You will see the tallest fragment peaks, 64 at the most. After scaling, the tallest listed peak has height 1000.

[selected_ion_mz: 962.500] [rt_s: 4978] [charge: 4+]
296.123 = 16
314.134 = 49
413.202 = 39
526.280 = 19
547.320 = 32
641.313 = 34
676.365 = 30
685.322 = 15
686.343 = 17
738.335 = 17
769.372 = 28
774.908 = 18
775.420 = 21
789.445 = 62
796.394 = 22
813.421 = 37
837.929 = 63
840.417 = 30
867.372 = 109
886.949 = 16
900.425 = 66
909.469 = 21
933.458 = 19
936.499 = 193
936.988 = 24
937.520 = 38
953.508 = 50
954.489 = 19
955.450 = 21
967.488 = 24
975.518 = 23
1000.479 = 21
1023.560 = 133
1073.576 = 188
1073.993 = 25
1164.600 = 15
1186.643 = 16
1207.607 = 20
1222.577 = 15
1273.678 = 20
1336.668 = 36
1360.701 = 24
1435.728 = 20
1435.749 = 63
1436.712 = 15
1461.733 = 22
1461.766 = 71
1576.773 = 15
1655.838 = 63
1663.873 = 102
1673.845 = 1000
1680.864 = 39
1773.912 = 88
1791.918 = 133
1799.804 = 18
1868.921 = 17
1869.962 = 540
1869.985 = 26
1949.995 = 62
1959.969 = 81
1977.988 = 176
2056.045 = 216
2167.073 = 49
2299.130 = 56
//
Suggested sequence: AKQNNEKPIPSEVLDQWPVPDTSSIHFIESLTAR
Match confidence: very high
Elemental formula: C171H268N46O55
Calculated mass: 3845.9588 Da
Backbone bonds with an ion: 21 of 33
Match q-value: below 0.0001
Protein: Presequence protease, mitochondrial (SMACR_03974, A0A8S9A2H5)
Species: Sordaria macrospora
Measured neutral mass: 3845.971 Da
Ions assigned: 296.12 internal PSE-H2O, 314.13 internal PSE, 413.20 internal PSEV, 526.28 y14+++, 547.32 y5, 641.31 internal PSEVLD, 676.37 y6, 685.32 b6, 774.91 b14++, 789.45 y7, 796.39 b7-NH3, 813.42 b7, 886.95 y16++, 936.50 y8, 1023.56 b9, 1073.58 y9, 1186.64 y10, 1273.68 y11, 1336.67 b12, 1360.70 y12, 1435.75 b13, 1461.77 y13, 1576.77 y14, 1655.84 y15-H2O, 1663.87 b15, 1673.85 y15, 1773.91 b16-H2O, 1791.92 b16, 1869.96 y17, 1950.00 a17, 1959.97 b17-H2O, 1977.99 b17, 2056.05 y18, 2167.07 y19-NH3, 2299.13 y20

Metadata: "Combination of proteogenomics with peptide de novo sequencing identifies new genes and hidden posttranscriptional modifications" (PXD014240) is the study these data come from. The sample was prepared from Sordaria macrospora. Protease used: trypsin.